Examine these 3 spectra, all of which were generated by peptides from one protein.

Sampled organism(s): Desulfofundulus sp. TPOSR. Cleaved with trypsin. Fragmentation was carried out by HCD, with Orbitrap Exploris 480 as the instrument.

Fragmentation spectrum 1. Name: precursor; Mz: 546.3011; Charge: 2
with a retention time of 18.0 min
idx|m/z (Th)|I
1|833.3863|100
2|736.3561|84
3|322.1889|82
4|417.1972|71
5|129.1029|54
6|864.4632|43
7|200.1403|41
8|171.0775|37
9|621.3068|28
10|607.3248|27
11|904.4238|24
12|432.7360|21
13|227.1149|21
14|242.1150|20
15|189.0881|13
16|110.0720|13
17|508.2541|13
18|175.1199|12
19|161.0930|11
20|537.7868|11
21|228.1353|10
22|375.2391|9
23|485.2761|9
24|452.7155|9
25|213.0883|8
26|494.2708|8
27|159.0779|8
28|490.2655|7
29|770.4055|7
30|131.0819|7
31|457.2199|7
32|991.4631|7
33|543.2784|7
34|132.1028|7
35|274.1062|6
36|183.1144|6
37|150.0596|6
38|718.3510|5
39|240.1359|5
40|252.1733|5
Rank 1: NLKEVADFR
P(correct): 0.99
Other possibilities: none
Assignments: 175.1199 -> y1 | 200.1403 -> a2 | 228.1353 -> b2 | 322.1889 -> y2 | 432.7360 -> y7++ | 485.2761 -> b4 | 508.2541 -> y4 | 537.7868 -> precursor-NH3++ | 607.3248 -> y5 | 718.3510 -> y6-H2O | 770.4055 -> b7 | 864.4632 -> y7

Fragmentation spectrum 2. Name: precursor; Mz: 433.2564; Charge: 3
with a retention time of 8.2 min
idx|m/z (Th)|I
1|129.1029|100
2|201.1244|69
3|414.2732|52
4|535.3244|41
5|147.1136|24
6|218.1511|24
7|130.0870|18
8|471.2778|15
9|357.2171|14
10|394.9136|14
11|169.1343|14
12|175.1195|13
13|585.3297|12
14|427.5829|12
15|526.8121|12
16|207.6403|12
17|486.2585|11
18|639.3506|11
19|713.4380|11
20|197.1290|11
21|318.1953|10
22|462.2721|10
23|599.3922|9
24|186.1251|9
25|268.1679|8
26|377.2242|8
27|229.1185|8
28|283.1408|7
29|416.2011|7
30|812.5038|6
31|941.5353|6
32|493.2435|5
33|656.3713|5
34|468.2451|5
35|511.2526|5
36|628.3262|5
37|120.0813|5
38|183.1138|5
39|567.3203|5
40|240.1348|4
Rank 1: DLKEVNGKPVAK
P(correct): 0.99
Other possibilities: none
Assignments: 129.1029 -> y1-H2O | 130.0870 -> y1-NH3 | 147.1136 -> y1 | 169.1343 -> internal PV-CO | 186.1251 -> internal GK | 197.1290 -> internal PV | 201.1244 -> a2 | 207.6403 -> y4++ | 218.1511 -> y2 | 229.1185 -> b2 | 268.1679 -> internal PVA | 357.2171 -> b3 | 394.9136 -> y11+++ | 414.2732 -> y4 | 427.5829 -> precursor-NH3+++ | 462.2721 -> y9-H2O++ | 468.2451 -> b4-H2O | 471.2778 -> y9++ | 486.2585 -> b4 | 526.8121 -> y10-NH3++ | 535.3244 -> y10++ | 567.3203 -> b5-H2O | 585.3297 -> b5 | 599.3922 -> y6 | 713.4380 -> y7 | 812.5038 -> y8

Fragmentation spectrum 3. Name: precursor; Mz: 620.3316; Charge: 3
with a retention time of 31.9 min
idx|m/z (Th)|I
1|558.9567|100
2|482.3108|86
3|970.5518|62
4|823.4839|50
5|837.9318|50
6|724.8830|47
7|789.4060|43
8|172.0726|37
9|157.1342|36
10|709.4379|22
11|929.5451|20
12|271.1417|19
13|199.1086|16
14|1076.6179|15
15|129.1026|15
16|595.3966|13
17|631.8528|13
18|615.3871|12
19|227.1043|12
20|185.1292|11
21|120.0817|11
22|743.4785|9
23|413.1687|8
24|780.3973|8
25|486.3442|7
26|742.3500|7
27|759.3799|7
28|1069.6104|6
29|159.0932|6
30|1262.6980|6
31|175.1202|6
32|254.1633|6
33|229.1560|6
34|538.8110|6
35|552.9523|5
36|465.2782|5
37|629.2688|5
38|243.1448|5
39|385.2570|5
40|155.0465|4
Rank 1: ALPEGEWFGEKEVVLR
P(correct): 0.99
Other possibilities: none
Assignments: 120.0817 -> imm F | 157.1342 -> a2 | 159.0932 -> imm W | 175.1202 -> y1 | 185.1292 -> b2 | 413.1687 -> internal PEGE | 465.2782 -> y8++ | 486.3442 -> y4 | 538.8110 -> y9++ | 558.9567 -> y14+++ | 615.3871 -> y5 | 631.8528 -> y10++ | 724.8830 -> y12++ | 743.4785 -> y6 | 780.3973 -> y13-H2O++ | 789.4060 -> y13++ | 837.9318 -> y14++ | 929.5451 -> y8 | 1076.6179 -> y9 | 1262.6980 -> y10

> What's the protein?
Nicotinate phosphoribosyltransferase (SAMN02745219_02873, A0A1M6KG07, Desulfofundulus thermosubterraneus).

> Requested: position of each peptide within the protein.
NLKEVADFR (9-17), ALPEGEWFGEKEVVLR (90-105), DLKEVNGKPVAK (319-330).

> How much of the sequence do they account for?
In residues: 37 of 347, or 11%.